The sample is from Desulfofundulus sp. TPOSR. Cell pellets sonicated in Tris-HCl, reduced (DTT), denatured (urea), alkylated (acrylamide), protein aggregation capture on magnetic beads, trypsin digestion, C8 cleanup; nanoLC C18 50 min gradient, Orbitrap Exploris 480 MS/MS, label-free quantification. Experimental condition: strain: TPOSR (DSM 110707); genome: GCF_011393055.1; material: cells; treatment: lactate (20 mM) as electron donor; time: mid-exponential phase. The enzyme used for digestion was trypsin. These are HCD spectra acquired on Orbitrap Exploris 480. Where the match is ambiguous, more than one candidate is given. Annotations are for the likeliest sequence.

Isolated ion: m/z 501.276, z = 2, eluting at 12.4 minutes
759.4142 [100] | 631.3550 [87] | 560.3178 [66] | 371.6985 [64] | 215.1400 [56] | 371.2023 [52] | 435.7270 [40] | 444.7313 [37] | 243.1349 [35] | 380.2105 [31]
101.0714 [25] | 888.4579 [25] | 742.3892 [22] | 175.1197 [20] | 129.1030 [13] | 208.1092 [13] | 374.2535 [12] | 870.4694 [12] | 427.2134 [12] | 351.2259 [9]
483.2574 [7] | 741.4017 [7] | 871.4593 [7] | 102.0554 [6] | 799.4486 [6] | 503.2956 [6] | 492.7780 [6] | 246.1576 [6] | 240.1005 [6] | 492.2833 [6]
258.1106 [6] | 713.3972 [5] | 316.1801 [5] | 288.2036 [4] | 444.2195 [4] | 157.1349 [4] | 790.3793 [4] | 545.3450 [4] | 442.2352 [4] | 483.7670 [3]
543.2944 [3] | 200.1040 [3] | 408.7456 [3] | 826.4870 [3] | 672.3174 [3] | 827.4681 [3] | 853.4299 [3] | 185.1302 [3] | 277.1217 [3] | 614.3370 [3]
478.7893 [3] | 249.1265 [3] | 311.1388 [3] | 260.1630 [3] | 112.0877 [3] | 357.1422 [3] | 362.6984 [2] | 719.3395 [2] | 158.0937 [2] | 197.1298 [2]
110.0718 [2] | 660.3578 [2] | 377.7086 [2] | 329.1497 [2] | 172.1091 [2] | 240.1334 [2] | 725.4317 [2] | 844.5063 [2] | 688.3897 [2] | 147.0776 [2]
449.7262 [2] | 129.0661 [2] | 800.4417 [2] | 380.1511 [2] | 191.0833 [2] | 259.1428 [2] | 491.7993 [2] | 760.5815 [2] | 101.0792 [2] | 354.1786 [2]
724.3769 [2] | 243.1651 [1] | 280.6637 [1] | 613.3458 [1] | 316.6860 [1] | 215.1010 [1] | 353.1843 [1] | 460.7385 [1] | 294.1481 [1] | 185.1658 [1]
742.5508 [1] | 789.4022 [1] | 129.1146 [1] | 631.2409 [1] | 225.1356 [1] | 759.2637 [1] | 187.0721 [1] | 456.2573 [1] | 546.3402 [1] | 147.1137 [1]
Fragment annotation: 101.0714 (imm(Q)) | 102.0554 (imm(E)) | 112.0877 (imm(R-NH3)) | 129.0661 (AG internal) | 129.1146 (imm(R)) | 158.0937 (y1-NH3) | 172.1091 (QA-CO internal) | 175.1197 (y1) | 187.0721 (GE internal) | 200.1040 (QA internal) | 215.1400 (a2) | 240.1005 (EQ-H2O internal) | 243.1349 (b2) | 246.1576 (y2) | 258.1106 (EQ internal) | 280.6637 (y5++) | 311.1388 (EQA-H2O internal) | 316.1801 (y6++) | 329.1497 (EQA internal) | 353.1843 (b3-H2O) | 371.2023 (y7-H2O++) | 371.6985 (y7-NH3++) | 374.2535 (y3) | 380.2105 (y7++) | 435.7270 (y8-H2O++) | 442.2352 (b4) | 444.7313 (y8++) | 503.2956 (y4) | 543.2944 (y5-NH3) | 560.3178 (y5) | 613.3458 (y6-H2O) | 631.3550 (y6) | 741.4017 (y7-H2O) | 742.3892 (y7-NH3) | 759.4142 (y7) | 888.4579 (y8)
Leading candidate: LEQAGEKAR, confident
Mods: none
Molecular formula: C41H72N14O15
Share of listed intensity explained: 78%
Observed mass: 1000.537 Da
Specificity: one end was not made by the enzyme
Order taken from the database: none